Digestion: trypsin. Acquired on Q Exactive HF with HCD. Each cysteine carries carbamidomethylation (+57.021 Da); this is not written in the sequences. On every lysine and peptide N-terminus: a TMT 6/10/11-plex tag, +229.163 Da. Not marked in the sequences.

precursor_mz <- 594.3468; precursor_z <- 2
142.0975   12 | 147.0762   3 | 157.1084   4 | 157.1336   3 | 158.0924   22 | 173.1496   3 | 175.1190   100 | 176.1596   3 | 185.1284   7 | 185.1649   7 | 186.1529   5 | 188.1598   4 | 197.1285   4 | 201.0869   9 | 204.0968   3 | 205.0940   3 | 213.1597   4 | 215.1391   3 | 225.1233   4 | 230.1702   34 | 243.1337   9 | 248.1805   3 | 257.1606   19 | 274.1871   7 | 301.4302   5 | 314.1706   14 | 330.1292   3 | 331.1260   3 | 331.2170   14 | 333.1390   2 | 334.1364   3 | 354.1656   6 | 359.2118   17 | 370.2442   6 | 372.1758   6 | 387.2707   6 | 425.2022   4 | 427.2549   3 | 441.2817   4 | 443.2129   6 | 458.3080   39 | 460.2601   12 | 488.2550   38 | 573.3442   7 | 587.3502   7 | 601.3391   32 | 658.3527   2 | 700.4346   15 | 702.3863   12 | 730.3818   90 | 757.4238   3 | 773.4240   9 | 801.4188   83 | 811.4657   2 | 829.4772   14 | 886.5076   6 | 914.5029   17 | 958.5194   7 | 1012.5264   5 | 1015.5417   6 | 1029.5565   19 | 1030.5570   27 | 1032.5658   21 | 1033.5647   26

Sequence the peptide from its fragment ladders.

Given a precursor m/z of 594.3468 and a charge of 2+, the neutral mass equals 1186.679 Da.

y ladder as read from the C-terminus, with water plus a proton (19.018) as the base:
y1 175.1190: +156.1012 = R
y2 274.1871: +99.0681 = V
y3 387.2707: +113.0836 = L/I
y4 458.3080: +71.0373 = A
y5 587.3502: +129.0422 = E
y6 700.4346: +113.0844 = L/I
y7 829.4772: +129.0426 = E
Difference between MH+ and the last y ion: 358.21 = E with the terminal +229.16

From the N-terminus, the b series, with one proton (1.007) as its origin:
b1 359.2118: +358.2045 = E with the terminal +229.16
b2 488.2550: +129.0432 = E
b3 601.3391: +113.0841 = L/I
b4 730.3818: +129.0427 = E
b5 801.4188: +71.0370 = A
b6 914.5029: +113.0841 = L/I
From the last b ion up to MH+ less water: 255.17 = a gap that could be R + V

EELEALVR, calculated mass 1186.676 Da, is the peptide that was matched. Note that the steps do not separate L from I.

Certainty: firm, 99%
Peak assignments:
y1-H2O: 157.1084
int. AL-CO: 157.1336
y1-NH3: 158.0924
y1: 175.1190
int. AL: 185.1284
int. LV-CO: 185.1649
int. EA: 201.0869
int. LV: 213.1597
int. EL-CO: 215.1391
int. EL-H2O: 225.1233
cleaved tag: 230.1702
int. EL: 243.1337
y2-NH3: 257.1606
y2: 274.1871
int. LEA: 314.1706
a1: 331.2170
int. ELE-H2O: 354.1656
b1: 359.2118
y3-NH3: 370.2442
int. ELE: 372.1758
y3: 387.2707
int. LEAL: 427.2549
y4-NH3: 441.2817
int. ELEA: 443.2129
y4: 458.3080
a2: 460.2601
b2: 488.2550
a3: 573.3442
y5: 587.3502
b3: 601.3391
y6: 700.4346
a4: 702.3863
b4: 730.3818
a5: 773.4240
b5: 801.4188
y7-H2O: 811.4657
y7: 829.4772
a6: 886.5076
b6: 914.5029